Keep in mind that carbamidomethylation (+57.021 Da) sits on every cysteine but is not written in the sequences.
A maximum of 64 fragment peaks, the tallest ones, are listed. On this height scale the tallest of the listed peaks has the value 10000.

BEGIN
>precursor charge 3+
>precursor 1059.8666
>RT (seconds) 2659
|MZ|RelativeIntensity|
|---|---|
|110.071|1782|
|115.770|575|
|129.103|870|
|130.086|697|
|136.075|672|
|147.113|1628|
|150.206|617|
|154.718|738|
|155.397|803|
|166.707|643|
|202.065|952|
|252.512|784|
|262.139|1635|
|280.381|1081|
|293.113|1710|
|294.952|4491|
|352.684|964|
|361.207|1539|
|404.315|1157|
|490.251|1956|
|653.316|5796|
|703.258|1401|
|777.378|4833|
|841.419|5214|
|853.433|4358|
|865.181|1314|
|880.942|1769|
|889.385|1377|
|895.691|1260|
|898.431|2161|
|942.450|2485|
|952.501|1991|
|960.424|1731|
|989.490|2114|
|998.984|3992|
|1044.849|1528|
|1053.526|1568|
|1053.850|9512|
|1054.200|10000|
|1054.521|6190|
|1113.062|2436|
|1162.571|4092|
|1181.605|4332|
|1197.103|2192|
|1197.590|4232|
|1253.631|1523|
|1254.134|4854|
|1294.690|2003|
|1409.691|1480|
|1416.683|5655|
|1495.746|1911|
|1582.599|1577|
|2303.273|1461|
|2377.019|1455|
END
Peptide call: ATTEDRNTALETLHQNSITQVSIYEVDK with an M+1 precursor
Posterior probability: 0.90
Molecular formula: C134H218N38O51 | Theoretical neutral mass: 3175.5633 Da | Source protein: Actin-related protein 2/3 complex subunit 1A (ARPC1A, Q92747) | Residues: 310-337 | Organism: Homo sapiens
Peak assignments: 147.113 y1; 262.139 y2; 361.207 y3; 490.251 y4; 653.316 y5; 853.433 y7; 952.501 y8; 1181.605 y10; 1294.690 y11; 1495.746 y13; 880.942 y15++; 889.385 b8; 960.424 b9; 1416.683 b13; 777.378 b14++; 841.419 b15++; 898.431 b16++; 1113.062 b20++; 1162.571 b21++; 129.103 y1-H2O; 130.086 y1-NH3; 989.490 b18-H2O++; 1197.103 b22-H2O++; 1197.590 b22-NH3++; 1253.631 b23-H2O++; 1254.134 b23-NH3++; 1053.526 p-H2O+++; 1053.850 p-NH3+++; 293.113 int. YE; 110.071 Imm-H; 136.075 Imm-Y

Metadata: The sample analysed here came from Homo sapiens. Protease for the digest: trypsin. Fragment ions were generated by HCD.